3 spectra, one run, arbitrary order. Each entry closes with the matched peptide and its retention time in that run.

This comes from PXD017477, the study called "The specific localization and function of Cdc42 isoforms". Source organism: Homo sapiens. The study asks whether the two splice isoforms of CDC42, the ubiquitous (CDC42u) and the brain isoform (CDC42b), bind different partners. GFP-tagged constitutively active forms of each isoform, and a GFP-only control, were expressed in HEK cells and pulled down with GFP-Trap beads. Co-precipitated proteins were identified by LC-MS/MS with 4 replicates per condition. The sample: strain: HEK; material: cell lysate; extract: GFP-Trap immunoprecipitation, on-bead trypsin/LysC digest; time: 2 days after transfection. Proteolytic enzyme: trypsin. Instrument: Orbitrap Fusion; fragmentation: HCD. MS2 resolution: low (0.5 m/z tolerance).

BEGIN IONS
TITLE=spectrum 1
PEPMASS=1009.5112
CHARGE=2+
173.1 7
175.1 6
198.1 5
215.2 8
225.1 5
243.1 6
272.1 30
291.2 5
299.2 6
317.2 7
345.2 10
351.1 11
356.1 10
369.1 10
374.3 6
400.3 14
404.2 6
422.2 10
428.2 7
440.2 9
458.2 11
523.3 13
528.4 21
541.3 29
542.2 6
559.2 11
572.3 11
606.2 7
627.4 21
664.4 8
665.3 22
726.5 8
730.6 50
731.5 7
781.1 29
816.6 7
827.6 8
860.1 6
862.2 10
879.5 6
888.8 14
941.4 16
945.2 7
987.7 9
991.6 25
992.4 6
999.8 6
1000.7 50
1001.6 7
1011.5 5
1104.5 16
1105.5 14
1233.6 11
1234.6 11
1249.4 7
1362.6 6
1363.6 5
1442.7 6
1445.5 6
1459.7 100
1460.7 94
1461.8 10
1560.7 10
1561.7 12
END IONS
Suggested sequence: ELGSATPEEYNTVVQKPR [confident, 99%]
Assignments: 175.1 y1 | 215.2 a2 | 225.1 b2-H2O | 243.1 b2 | 272.1 y2 or a3 | 369.1 b4-H2O | 400.3 y3 | 440.2 b5-H2O | 458.2 b5 | 528.4 y4 | 541.3 b6-H2O | 559.2 b6 | 627.4 y5 | 726.5 y6 | 730.6 y12++ | 781.1 y13++ | 816.6 y14++ | 827.6 y7 | 860.1 y15++ | 879.5 y16-H2O++ | 941.4 y8 | 945.2 y17++ | 1000.7 precursor-H2O++ | 1104.5 y9 | 1233.6 y10 | 1362.6 y11 | 1442.7 y12-NH3 | 1459.7 y12 | 1460.7 y12 M+1 | 1560.7 y13 | 1561.7 y13 M+1
RT: 34.0 min

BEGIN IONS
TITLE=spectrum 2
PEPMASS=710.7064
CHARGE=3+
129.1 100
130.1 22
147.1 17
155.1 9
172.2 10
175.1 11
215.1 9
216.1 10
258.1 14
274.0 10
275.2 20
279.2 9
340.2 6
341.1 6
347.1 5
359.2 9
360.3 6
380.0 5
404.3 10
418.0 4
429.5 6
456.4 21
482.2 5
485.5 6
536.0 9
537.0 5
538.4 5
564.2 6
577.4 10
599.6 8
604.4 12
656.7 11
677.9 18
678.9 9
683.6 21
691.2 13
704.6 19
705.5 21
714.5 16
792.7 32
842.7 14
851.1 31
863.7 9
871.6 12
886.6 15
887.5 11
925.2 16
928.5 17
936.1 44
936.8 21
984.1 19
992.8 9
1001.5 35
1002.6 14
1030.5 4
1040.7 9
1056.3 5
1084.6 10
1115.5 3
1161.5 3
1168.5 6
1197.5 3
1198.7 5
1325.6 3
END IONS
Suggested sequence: KMVAFNNQIDHEVTVEKK [confident, 99%]
Assignments: 129.1 y1-H2O | 147.1 y1 | 216.1 b4++ | 275.2 y2 | 341.1 b3-H2O | 359.2 b3 | 404.3 y3 | 577.4 b5 | 599.6 y10++ | 604.4 y5 | 691.2 b6 | 705.5 b12-H2O++ | 714.5 b12++ | 851.1 y14++ | 886.6 y15++ | 928.5 b16++ | 936.1 y16++ | 992.8 b17++ or y17-H2O++ | 1001.5 y17++ | 1084.6 y9 | 1161.5 b10 | 1197.5 y10 | 1325.6 y11
RT: 17.7 min

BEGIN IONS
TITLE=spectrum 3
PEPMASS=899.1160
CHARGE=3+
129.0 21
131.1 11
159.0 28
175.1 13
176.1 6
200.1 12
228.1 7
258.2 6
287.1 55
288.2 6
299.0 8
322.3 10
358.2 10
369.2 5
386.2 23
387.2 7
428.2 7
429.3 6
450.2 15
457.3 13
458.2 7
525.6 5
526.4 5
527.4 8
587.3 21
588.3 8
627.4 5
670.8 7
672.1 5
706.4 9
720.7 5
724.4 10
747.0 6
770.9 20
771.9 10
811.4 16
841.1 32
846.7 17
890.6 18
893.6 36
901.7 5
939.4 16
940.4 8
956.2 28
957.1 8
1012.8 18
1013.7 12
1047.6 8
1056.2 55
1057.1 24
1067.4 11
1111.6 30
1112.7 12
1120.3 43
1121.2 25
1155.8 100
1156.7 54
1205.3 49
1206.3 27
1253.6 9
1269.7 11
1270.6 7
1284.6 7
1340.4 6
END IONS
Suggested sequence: SAQVAQSLLKEEASWQQSHHQFR [confident, 99%]
Assignments: 131.1 a2 | 175.1 y1 | 287.1 b3 | 322.3 y2 | 358.2 a4 | 369.2 b4-NH3 | 386.2 b4 | 387.2 b4 M+1 | 450.2 y3 | 457.3 b5 | 587.3 y4 | 588.3 y4 M+1 | 627.4 y9++ | 670.8 y10++ | 706.4 y11++ | 724.4 y5 | 770.9 y12++ or y19+++ | 811.4 y6 | 841.1 b22+++ | 846.7 y21+++ | 890.6 y14-H2O++ | 939.4 y7 | 940.4 y7 M+1 | 956.2 y15++ | 1012.8 y16++ | 1056.2 y17++ | 1067.4 y8 | 1120.3 y18++ | 1155.8 y19++ | 1205.3 y20++ | 1253.6 y9 | 1284.6 b12
RT: 42.9 min